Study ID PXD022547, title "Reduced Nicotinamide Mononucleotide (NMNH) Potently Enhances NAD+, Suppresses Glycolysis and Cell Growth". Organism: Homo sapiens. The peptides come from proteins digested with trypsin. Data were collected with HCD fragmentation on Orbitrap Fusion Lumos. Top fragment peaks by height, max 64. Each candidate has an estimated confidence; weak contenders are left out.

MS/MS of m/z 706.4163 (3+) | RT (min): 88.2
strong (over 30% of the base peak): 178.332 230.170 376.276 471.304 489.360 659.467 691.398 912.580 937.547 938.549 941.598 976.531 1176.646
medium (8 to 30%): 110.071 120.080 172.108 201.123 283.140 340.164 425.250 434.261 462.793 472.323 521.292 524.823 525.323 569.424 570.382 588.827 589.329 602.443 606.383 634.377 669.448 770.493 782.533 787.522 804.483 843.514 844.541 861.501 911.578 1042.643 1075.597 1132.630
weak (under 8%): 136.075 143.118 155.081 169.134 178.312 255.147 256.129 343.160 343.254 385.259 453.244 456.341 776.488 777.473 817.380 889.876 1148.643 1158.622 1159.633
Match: (+229.16)-GFSIGIGDVTPGQGLLK(+229.16) (99%)
Modifications: a TMT 6/10/11-plex tag on the N-terminus and a TMT 6/10/11-plex tag on K17
Precursor mass error: -1.3 ppm
Explained intensity: 67%
Bond coverage: 15 of 16
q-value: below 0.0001
Taxon: Homo sapiens
Measured neutral mass: 2116.227 Da
Order not shown by the fragments: G1-F2
Peak identities:
- 120.080: imm F
- 155.081: int(PG)
- 201.123: int(SI)
- 230.170: tag ion
- 256.129: int(TPG)
- 283.140: int(PGQ)
- 340.164: int(PGQG)
- 343.160: int(GIGD)
- 376.276: y1
- 434.261: b2
- 453.244: int(PGQGL)
- 462.793: y7-NH3++
- 471.304: y7++
- 489.360: y2
- 521.292: b3
- 602.443: y3
- 606.383: a4
- 634.377: b4
- 659.467: y4
- 691.398: b5
- 770.493: y5-NH3
- 776.488: a6
- 787.522: y5
- 804.483: b6
- 844.541: y6
- 861.501: b7
- 941.598: y7
- 976.531: b8
- 1042.643: y8
- 1075.597: b9
- 1176.646: b10
Further peaks fit a co-eluting peptide: (+229.16)-LQVVLEHMPVGPDAILR (3+), giving y4 472.323, b3 570.382, b4 669.448, b5 782.533, b6 911.578, y9 937.547